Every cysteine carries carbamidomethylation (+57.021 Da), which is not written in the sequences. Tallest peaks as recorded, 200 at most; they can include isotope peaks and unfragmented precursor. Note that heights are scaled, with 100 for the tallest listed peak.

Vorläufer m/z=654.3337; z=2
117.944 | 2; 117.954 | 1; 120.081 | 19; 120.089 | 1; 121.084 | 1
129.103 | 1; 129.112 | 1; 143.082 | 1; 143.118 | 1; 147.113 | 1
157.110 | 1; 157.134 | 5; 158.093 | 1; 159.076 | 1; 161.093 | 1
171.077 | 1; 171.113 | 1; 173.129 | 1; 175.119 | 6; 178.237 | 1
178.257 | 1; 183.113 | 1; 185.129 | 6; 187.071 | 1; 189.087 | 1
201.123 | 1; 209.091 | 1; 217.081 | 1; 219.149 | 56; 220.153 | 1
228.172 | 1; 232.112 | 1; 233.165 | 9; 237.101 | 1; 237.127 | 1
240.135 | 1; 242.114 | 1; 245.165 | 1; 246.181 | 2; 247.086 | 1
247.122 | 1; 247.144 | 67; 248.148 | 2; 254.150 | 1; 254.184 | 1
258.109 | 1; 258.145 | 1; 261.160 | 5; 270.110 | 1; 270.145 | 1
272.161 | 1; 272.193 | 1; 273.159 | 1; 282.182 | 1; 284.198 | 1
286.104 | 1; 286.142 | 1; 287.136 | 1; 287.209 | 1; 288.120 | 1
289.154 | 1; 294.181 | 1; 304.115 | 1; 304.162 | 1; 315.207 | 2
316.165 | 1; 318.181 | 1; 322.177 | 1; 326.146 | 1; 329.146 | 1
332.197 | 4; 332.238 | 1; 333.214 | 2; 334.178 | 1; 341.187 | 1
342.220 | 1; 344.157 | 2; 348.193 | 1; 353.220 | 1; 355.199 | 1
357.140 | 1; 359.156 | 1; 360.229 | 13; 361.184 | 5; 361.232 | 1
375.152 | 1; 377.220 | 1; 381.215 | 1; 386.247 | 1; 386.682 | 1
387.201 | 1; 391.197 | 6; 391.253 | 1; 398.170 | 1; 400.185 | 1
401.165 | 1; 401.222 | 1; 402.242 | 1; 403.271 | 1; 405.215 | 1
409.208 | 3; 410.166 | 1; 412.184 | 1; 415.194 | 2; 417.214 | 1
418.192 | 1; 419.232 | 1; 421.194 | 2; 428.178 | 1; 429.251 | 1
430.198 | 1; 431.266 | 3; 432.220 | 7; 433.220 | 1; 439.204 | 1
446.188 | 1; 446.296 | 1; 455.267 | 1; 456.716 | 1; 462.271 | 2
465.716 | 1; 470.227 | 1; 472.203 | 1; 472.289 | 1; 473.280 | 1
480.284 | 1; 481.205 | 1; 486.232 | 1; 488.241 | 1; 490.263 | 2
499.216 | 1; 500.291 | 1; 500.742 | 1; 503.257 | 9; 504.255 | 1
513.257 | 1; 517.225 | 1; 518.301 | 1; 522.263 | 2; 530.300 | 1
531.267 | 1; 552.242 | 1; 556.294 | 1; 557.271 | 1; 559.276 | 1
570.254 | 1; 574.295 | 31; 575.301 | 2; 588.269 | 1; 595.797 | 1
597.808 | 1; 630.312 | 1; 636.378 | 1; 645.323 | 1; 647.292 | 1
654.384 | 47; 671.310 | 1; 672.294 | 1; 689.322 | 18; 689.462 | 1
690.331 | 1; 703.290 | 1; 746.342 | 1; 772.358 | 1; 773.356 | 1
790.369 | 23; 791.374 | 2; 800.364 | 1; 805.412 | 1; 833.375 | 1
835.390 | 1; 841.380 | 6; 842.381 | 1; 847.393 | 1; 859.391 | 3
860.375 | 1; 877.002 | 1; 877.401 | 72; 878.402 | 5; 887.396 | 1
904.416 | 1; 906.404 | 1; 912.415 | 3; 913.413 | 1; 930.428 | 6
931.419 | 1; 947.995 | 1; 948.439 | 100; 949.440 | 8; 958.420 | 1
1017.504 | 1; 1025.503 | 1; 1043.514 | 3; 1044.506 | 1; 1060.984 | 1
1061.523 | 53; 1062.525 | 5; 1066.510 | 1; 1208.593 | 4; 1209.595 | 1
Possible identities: {"VFIASTDAAAGER": "99%"}
Chemical formula: C56H90N16O20; Monoisotopic mass: 1306.6517 Da; Precursor error: +0.9 ppm; Explained intensity: 81%; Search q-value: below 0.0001; Residues whose order the peaks leave open: none
Peak identities: 175.12 = y1; 304.16 = y2; 361.18 = y3; 432.22 = y4; 503.26 = y5; 574.30 = y6; 689.32 = y7; 790.37 = y8; 877.40 = y9; 439.20 = y9^2; 948.44 = y10; 1061.52 = y11; 531.27 = y11^2; 1208.59 = y12; 247.14 = b2; 360.23 = b3; 431.27 = b4; 518.30 = b5; 805.41 = b8; 157.11 = y1-H2O; 158.09 = y1-NH3; 287.14 = y2-NH3; 344.16 = y3-NH3; 415.19 = y4-NH3; 486.23 = y5-NH3; 557.27 = y6-NH3; 671.31 = y7-H2O; 672.29 = y7-NH3; 772.36 = y8-H2O; 386.68 = y8-H2O^2; 859.39 = y9-H2O; 860.38 = y9-NH3; 430.20 = y9-H2O^2; 930.43 = y10-H2O; 931.42 = y10-NH3; 465.72 = y10-H2O^2; 1043.51 = y11-H2O; 522.26 = y11-H2O^2; 595.80 = y12-H2O^2; 342.22 = b3-H2O; 500.29 = b5-H2O; 219.15 = a2; 403.27 = a4; 645.32 = precursor-H2O^2; 143.08 = internal-AA; 157.13 = internal-IA-CO; 159.08 = internal-AS; 161.09 = internal-ST-CO; 171.08 = internal-ST-H2O; 185.13 = internal-IA; 187.07 = internal-DA; 189.09 = internal-ST; 217.08 = internal-TD; 233.17 = internal-FI-CO; 254.15 = internal-IAS-H2O; 258.11 = internal-DAA; 261.16 = internal-FI; 270.11 = internal-TDA-H2O; 272.16 = internal-IAS; 286.10 = internal-STD-H2O; 288.12 = internal-TDA; 304.12 = internal-STD; 329.15 = internal-DAAA; 332.20 = internal-FIA; 359.16 = internal-TDAA; 375.15 = internal-ASTD; 419.23 = internal-FIAS; 120.08 = immonium F; 121.08 = immonium F+i; 220.15 = a2+i; 248.15 = b2+i; 361.23 = b3+i; 433.22 = y4+i; 575.30 = y6+i; 690.33 = y7+i; 773.36 = y8-H2O+i; 791.37 = y8+i; 878.40 = y9+i; 949.44 = y10+i; 1062.53 = y11+i; 1209.60 = y12+i

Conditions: This one is from Moorella thermoacetica ATCC 39073. Experimental condition: strain: ATCC 39073. The protein sample was treated with trypsin for digestion. MS instrument: Orbitrap Fusion Lumos | fragmentation: HCD.